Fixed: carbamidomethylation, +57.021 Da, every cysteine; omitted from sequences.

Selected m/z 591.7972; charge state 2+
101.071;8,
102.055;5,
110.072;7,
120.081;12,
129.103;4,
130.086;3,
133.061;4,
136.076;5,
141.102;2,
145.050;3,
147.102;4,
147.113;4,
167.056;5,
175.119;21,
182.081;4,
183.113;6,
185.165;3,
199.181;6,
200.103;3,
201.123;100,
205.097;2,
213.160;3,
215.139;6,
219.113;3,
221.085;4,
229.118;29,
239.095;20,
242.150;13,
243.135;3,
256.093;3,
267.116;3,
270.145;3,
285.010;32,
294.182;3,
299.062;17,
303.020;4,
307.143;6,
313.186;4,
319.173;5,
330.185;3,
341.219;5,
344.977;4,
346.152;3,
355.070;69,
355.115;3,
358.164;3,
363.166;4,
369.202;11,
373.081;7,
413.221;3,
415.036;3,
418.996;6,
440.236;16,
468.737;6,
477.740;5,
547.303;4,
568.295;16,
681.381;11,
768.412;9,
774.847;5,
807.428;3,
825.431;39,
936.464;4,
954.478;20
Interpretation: DLEGSLQAGHR
Certainty: 0.99
Lower-ranked matches: none close
Mods: none
Molecular formula: C48H79N17O18
Theoretical neutral mass: 1181.5789 Da
Precursor error: +0.8 ppm
Intensity explained: 55%
Bond coverage: 8 of 10
From protein: adenylate kinase (CHLRE_12g519950v5, A0A2K3D425)
Residues: 120-130
Neutral mass: 1181.580 Da
Interpreted peaks: 101.071: imm Q; 102.055: imm E; 110.072: imm H; 175.119: y1; 200.103: QA internal; 201.123: a2; 215.139: LE-CO internal; 229.118: b2; 242.150: LQ internal; 243.135: LE internal; 313.186: LQA internal; 358.164: b3; 369.202: y3; 413.221: y8 2+; 440.236: y4; 468.737: y9-H2O 2+; 477.740: y9 2+; 568.295: y5; 681.381: y6; 768.412: y7; 807.428: y8-H2O; 825.431: y8; 936.464: y9-H2O; 954.478: y9

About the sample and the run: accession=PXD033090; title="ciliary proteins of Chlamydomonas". The analysed material came from Chlamydomonas reinhardtii. Proteolytic enzyme: trypsin. The mass spectrometer used was Q Exactive HF, with HCD as the fragmentation method.